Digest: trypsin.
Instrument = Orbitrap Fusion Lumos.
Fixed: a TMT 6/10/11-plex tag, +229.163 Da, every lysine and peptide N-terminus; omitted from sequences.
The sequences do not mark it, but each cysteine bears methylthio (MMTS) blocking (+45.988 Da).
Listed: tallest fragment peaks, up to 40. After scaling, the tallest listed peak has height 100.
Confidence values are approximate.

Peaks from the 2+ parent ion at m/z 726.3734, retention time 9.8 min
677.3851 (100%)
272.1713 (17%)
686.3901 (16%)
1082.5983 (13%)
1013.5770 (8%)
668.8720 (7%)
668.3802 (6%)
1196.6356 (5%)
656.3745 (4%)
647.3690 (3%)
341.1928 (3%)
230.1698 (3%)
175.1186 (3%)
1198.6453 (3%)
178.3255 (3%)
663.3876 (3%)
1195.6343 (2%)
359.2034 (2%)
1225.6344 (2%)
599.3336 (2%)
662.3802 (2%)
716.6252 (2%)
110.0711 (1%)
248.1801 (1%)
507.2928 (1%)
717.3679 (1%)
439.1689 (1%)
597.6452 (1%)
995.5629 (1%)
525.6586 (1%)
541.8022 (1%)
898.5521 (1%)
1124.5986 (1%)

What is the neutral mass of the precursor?
In daltons, 1450.732, from (m/z − 1.00728) × 2.

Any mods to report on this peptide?
Yes, report phosphorylation on S6.

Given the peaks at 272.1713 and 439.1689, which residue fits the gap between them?
With a residue mass of 166.9984, serine (S) with phosphorylation matches the gap of 166.9976.

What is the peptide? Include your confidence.
1. SSHKDS[Phospho]PR	0.99

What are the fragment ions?
110.0711 imm(H); 175.1186 y1; 230.1698 whole tag; 272.1713 y2; 341.1928 y3-H3PO4; 439.1689 y3; 507.2928 b5++; 541.8022 b6-H3PO4++; 677.3851 precursor-H3PO4++; 717.3679 precursor-H2O++; 898.5521 b4; 995.5629 b5-H2O; 1013.5770 b5; 1082.5983 b6-H3PO4